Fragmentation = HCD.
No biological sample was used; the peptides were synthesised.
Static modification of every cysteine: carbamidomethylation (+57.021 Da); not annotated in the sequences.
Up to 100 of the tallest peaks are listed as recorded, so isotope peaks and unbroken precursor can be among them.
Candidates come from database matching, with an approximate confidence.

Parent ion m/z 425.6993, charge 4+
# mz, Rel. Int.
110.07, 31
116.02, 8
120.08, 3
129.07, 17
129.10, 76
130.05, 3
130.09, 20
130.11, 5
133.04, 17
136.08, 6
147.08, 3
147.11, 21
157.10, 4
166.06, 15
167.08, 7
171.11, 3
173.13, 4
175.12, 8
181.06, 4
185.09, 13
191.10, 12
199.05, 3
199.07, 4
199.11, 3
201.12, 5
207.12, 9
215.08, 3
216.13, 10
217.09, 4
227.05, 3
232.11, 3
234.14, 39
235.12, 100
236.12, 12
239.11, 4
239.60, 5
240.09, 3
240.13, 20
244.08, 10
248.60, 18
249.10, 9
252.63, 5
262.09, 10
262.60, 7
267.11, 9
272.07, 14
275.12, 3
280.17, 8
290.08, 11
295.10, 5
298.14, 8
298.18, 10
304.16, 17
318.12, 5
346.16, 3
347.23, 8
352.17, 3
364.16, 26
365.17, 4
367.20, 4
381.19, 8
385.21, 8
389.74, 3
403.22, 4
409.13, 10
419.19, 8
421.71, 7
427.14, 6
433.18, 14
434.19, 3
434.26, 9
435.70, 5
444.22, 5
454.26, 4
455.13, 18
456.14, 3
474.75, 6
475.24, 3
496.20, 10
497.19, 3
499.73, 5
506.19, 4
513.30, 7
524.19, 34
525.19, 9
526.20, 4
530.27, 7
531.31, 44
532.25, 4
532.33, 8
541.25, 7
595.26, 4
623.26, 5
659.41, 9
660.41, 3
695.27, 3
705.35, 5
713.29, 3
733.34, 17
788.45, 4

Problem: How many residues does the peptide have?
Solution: It contains 14 residues.

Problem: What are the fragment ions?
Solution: 110.07 imm H, 129.10 y1-H2O, 130.09 y1-NH3, 130.11 y1-H2O iso1, 133.04 imm C(cam), 147.11 y1, 157.10 int(PS-CO), 167.08 int(PS-H2O), 173.13 int(SI-CO), 185.09 int(PS), 201.12 int(SI), 207.12 a2, 216.13 y2-H2O, 234.14 y2, 235.12 b2, 236.12 b2 iso1, 239.11 int(HE-CO), 249.10 int(HE-H2O), 262.09 int(EC-CO), 262.60 b4 2+, 267.11 int(HE), 272.07 int(EC-H2O), 280.17 int(PSI-H2O), 290.08 int(EC), 298.18 int(PSI), 347.23 y3, 364.16 b3, 365.17 b3 iso1, 385.21 int(PSIS), 409.13 int(HEC-H2O), 427.14 int(HEC), 434.26 y4, 474.75 y8 2+, 475.24 y8 2+ iso1, 496.20 a4, 513.30 y5-H2O, 524.19 b4, 525.19 b4 iso1, 526.20 b4 iso2, 530.27 y9-H2O 2+, 531.31 y5, 595.26 a5, 623.26 b5, 659.41 y6, 660.41 y6 iso1, 733.34 y12 2+, 788.45 y7

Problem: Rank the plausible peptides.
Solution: PHECVECEKPSISK (very strong, 99%)